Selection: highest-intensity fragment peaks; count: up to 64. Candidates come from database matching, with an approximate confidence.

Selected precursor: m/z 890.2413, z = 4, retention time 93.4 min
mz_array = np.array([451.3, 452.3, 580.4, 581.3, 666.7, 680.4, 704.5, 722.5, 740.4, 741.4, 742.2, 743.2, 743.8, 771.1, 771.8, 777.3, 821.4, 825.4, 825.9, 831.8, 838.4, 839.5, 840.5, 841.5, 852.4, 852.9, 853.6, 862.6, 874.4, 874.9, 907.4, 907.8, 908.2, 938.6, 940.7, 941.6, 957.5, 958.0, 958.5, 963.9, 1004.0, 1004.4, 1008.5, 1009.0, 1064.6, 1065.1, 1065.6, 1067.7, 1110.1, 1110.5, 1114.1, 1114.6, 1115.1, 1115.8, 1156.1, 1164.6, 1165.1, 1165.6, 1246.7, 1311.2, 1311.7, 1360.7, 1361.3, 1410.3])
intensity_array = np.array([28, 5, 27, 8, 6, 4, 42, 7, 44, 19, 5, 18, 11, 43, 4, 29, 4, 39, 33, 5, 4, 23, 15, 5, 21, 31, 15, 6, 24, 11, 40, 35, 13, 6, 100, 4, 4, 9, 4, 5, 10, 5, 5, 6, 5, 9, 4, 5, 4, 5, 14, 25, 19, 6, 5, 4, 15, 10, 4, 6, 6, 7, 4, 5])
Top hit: [TMTpro]-NYK[TMTpro]PTAEGAYPITLVTYEVVC[Carbamidomethyl]EK[TMTpro]
Estimated confidence: near certain, 99%
Competing matches: none
Formula: C144[13C]21H260N30[15N]6O47S
Theoretical neutral mass: 3556.9309 Da
Error: +1.5 ppm
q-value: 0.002
Protein: Phosphate-binding protein (KY5_3809, A0A291QBG6)
Species: Streptomyces formicae
Termini: one end was not made by the enzyme
Ions assigned:
  451.3 y1
  580.4 y2
  740.4 y3
  839.5 y4
  938.6 y5
  1067.7 y6
  771.1 b9 2+
  852.9 b10 2+
  958.0 b12 2+
  1114.1 b15 2+
  722.5 y3-H2O
  821.4 y4-H2O
  452.3 y1 M+1
  581.3 y2 M+1
  741.4 y3 M+1
  840.5 y4 M+1

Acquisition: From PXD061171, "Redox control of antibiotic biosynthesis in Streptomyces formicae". Source species: Streptomyces formicae. Biomass from SFM agar (5 days, cellophane) lysed in SDS, chloroform/methanol precipitation, trypsin digestion in SDC, TMT16plex labelling, pooled, high-pH reversed-phase fractionation, LC-MS/MS on Orbitrap Eclipse. Sample conditions: material: whole-cell biomass; medium: SFM agar; time: 5 days growth. Digestion enzyme: trypsin. Instrument and fragmentation method: Orbitrap Eclipse, CID. The fragment scans are low resolution (about ±0.5 m/z).